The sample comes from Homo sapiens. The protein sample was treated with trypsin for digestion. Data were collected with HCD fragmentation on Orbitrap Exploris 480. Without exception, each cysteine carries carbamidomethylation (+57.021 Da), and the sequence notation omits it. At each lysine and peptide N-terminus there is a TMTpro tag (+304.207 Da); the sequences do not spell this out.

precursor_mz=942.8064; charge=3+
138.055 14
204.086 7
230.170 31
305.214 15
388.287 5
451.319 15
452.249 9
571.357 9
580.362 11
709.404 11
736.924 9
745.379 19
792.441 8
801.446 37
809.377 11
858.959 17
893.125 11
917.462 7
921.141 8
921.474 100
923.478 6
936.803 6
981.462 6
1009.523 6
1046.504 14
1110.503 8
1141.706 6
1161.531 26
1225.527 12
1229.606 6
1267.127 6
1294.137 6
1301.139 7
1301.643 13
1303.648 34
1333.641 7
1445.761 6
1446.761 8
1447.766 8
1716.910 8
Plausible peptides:
1. M[+15.9949]QNDTAEN[+0.9840]ETTEKEEK	confident, 99%
Modifications: oxidation on M1 and deamidation on N8
Bond coverage: 10 of 15
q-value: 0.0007
Protein: Caldesmon (CALD1, Q05682)
Precursor neutral mass: 2825.397 Da
Order not shown by the fragments: Q2-D4, T5-A6, T10-E12
Interpreted peaks:
138.055 14 unknown
204.086 7 unknown
230.170 31 unknown
305.214 15 whole tag
388.287 5 unknown
451.319 15 y1
452.249 9 b1
571.357 9 y4²⁺
580.362 11 y2
709.404 11 y3
736.924 9 y7²⁺
745.379 19 b4-CH4SO
792.441 8 y8-H2O²⁺
801.446 37 y8²⁺
809.377 11 b4
858.959 17 y9²⁺
893.125 11 unknown
917.462 7 b6-CH4SO
921.141 8 unknown
921.474 100 p-CH4SO³⁺
923.478 6 y10²⁺
936.803 6 p-H2O³⁺
981.462 6 b6
1009.523 6 y12²⁺
1046.504 14 b7-CH4SO
1110.503 8 b7
1141.706 6 y4
1161.531 26 b8-CH4SO
1225.527 12 b8
1229.606 6 unknown
1267.127 6 unknown
1294.137 6 unknown
1301.139 7 unknown
1301.643 13 unknown
1303.648 34 unknown
1333.641 7 unknown
1445.761 6 unknown
1446.761 8 unknown
1447.766 8 unknown
1716.910 8 y9